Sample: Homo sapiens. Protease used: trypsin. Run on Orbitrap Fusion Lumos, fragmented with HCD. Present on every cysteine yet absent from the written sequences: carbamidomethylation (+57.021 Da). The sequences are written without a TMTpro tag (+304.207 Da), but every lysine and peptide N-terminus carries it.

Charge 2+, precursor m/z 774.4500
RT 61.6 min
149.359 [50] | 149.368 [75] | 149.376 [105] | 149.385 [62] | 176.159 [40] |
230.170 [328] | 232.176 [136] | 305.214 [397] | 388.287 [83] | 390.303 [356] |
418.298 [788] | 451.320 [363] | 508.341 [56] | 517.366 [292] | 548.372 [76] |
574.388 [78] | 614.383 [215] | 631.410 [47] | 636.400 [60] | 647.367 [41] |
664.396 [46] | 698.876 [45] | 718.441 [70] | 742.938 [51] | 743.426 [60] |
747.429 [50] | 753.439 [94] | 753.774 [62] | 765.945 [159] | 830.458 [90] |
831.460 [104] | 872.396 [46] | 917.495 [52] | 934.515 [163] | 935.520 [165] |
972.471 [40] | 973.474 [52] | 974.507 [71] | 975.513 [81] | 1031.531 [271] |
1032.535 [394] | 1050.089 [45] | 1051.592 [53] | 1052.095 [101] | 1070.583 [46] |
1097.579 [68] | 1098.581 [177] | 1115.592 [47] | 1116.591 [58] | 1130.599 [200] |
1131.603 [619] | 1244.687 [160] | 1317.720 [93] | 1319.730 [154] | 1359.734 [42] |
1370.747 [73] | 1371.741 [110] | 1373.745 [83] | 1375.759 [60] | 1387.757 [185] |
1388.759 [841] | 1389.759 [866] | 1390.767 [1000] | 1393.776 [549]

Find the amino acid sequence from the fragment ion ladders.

For the precursor at m/z 774.4500 in charge state 2+, the neutral mass is 1546.885 Da.

Here is the y series, read from the C-terminus and starting from water plus a proton (19.018):
y1 451.320: +432.302 = K(+304.21)
y2 614.383: +163.063 = Y
y3 743.426: +129.043 = E
y4 830.458: +87.032 = S
y5 917.495: +87.037 = S
y6 974.507: +57.012 = G
y7 1031.531: +57.024 = G
y8 1130.599: +99.068 = V
Difference between MH+ and the last y ion: 417.29 = L/I with the terminal +304.21

b series, read from the N-terminus, starting from a proton (1.007):
b1 418.298: +417.291 = L/I with the terminal +304.21
b2 517.366: +99.068 = V
b3 574.388: +57.022 = G
b4 631.410: +57.022 = G
b5 718.441: +87.031 = S
b7 934.515: +216.074 = possibly D + T, or E + S (order not shown)
b8 1097.579: +163.064 = Y
Mass difference, last b ion to MH+ minus H2O: 432.30 = K(+304.21)

The peptide matched here is IVGGSSEYK; its mass is calculated as 1546.885 Da. Telling L from I takes more than these masses.

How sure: confident
Fragment ions:
m/z 305.214: whole tag
m/z 390.303: a1
m/z 418.298: b1
m/z 451.320: y1
m/z 517.366: b2
m/z 574.388: b3
m/z 614.383: y2
m/z 631.410: b4
m/z 718.441: b5
m/z 743.426: y3
m/z 830.458: y4
m/z 917.495: y5
m/z 934.515: b7
m/z 935.520: b7 M+1
m/z 974.507: y6
m/z 975.513: y6 M+1
m/z 1031.531: y7
m/z 1097.579: b8
m/z 1130.599: y8